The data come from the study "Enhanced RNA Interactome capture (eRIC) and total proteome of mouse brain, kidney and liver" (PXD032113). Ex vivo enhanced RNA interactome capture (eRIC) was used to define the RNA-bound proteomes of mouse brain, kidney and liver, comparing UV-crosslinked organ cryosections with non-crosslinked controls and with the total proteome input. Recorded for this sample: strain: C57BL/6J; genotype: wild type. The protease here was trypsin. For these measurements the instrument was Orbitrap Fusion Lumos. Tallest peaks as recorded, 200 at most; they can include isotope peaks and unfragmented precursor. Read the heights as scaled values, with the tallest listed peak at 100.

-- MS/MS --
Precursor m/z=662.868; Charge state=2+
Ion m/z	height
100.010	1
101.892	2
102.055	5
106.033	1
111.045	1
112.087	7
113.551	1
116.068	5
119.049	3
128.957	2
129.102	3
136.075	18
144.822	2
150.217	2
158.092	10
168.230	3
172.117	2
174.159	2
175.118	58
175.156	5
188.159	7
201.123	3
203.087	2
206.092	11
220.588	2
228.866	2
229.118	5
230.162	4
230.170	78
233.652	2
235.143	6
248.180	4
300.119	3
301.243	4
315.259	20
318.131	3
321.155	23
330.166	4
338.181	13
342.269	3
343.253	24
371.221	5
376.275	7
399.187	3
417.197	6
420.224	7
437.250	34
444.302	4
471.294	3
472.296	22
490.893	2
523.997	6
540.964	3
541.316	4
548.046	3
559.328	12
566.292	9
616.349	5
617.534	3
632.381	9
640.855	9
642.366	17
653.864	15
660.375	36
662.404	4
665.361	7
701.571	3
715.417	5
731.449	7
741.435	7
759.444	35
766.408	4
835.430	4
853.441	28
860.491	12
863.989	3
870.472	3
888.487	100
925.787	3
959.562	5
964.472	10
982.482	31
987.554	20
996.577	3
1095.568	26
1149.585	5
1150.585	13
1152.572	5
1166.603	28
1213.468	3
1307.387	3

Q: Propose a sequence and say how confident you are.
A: {"[TMT6plex]-LESTVEVYR": "99%"}

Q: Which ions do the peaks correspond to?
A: [(175.118, "y1"), (338.181, "y2"), (437.250, "y3"), (566.292, "y4"), (665.361, "y5"), (766.408, "y6"), (853.441, "y7"), (982.482, "y8"), (343.253, "b1"), (472.296, "b2"), (559.328, "b3"), (660.375, "b4"), (759.444, "b5"), (888.487, "b6"), (987.554, "b7"), (158.092, "y1-NH3"), (321.155, "y2-NH3"), (420.224, "y3-NH3"), (835.430, "y7-H2O"), (964.472, "y8-H2O"), (541.316, "b3-H2O"), (642.366, "b4-H2O"), (741.435, "b5-H2O"), (870.472, "b6-H2O"), (315.259, "a1"), (444.302, "a2"), (632.381, "a4"), (731.449, "a5"), (860.491, "a6"), (959.562, "a7"), (653.864, "p-H2O 2+"), (201.123, "internal-TV"), (229.118, "internal-VE"), (300.119, "internal-EST-H2O"), (318.131, "internal-EST"), (330.166, "internal-TVE"), (417.197, "internal-ESTV"), (102.055, "imm E"), (112.087, "imm R-NH3"), (136.075, "imm Y"), (230.170, "tag ion")]

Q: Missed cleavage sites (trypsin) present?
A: It has none.

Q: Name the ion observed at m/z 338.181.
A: m/z 338.181, ion y2, the last 2 residues (YR), charge 1+.

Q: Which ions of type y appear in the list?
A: y1, y2, y3, y4, y5, y6, y7 and y8.

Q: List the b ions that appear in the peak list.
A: b1, b2, b3, b4, b5, b6 and b7.